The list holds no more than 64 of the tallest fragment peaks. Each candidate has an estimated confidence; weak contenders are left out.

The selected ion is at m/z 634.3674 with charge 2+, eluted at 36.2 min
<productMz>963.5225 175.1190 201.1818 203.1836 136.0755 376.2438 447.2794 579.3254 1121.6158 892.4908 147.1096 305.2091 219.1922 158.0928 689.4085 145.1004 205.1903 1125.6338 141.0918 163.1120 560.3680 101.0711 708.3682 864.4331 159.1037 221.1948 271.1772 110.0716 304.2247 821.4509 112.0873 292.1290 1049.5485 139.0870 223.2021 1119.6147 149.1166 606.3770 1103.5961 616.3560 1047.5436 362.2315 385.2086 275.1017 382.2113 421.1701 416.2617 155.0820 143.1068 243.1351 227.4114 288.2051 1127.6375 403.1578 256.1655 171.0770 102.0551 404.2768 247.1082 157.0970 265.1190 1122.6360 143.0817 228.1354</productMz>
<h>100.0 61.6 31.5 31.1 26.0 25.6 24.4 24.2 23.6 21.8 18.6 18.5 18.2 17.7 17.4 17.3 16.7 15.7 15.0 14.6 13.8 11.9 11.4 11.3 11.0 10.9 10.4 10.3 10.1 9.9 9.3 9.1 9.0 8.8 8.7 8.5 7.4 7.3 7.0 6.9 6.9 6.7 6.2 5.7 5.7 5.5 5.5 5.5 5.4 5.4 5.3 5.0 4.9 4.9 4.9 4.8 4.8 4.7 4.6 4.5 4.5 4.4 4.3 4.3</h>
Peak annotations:
mz,ion
101.0711,immonium Q
102.0551,immonium E
112.0873,immonium R-NH3
136.0755,immonium Y
158.0928,y1-NH3
175.1190,y1
243.1351,internal-IE
271.1772,y2-NH3
288.2051,y2
292.1290,internal-YQ
376.2438,b1
416.2617,y3
421.1701,internal-EYQ
560.3680,b3
579.3254,y4
689.4085,b4
708.3682,y5
821.4509,y6
892.4908,y7
963.5225,b6-NH3
Peptide call: [+304.2054]-AAIEYQLR
Estimated confidence: very strong
Elemental formula: C50[13C]7H94N15[15N]O16
Calculated monoisotopic mass: 1266.7239 Da
Precursor error: -2.9 ppm
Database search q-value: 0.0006
Order taken from the database: none

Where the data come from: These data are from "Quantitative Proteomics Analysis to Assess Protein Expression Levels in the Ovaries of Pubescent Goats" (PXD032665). The biological material was derived from Capra hircus. The sample: strain: Anhui white goat; material: ovary; itraq mix: prepubertal and pubertal ovaries. Digest: trypsin. Tandem mass spectra were obtained on Q Exactive HF.